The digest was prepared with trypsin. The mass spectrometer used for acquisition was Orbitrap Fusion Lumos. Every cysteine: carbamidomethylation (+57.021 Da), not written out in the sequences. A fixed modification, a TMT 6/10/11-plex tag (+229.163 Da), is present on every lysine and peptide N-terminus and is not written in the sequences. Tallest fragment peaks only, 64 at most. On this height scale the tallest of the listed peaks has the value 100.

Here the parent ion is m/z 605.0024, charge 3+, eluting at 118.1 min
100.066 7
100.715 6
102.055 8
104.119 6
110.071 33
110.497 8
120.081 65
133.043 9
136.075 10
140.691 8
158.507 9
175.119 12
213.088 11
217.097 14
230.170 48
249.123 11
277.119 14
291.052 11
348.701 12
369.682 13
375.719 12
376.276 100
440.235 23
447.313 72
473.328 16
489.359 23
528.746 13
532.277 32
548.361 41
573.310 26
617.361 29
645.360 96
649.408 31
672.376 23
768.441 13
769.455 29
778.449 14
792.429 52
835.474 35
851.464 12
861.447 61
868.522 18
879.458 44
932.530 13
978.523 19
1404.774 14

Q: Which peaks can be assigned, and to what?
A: y1 +K (376.276) | y2 +A (447.313) | y3 +T (548.361) | y4 +T (649.408) | y5 +E (778.449) | y6 +G (835.474) | b4 (532.277) | b5 +L (645.360) | b6 +F (792.429) | b7 +S (879.458) | b8 +V (978.523) | b7-H2O (861.447) | a5 (617.361) | a7 (851.464) | imm E (102.055) | imm F (120.081) | cleaved tag (230.170)

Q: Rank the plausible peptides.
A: GMGGLFSVGETTAK
P(correct): 99%
Alternatives: nothing close

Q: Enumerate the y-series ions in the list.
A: y1, y2, y3, y4, y5 and y6.

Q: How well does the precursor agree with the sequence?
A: Calculation gives m/z 605.0025, hence an error of -0.2 ppm.

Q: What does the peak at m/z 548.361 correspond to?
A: The ion y3 gives the peak at m/z 548.361; it corresponds to the last 3 residues (TAK), charge 1+.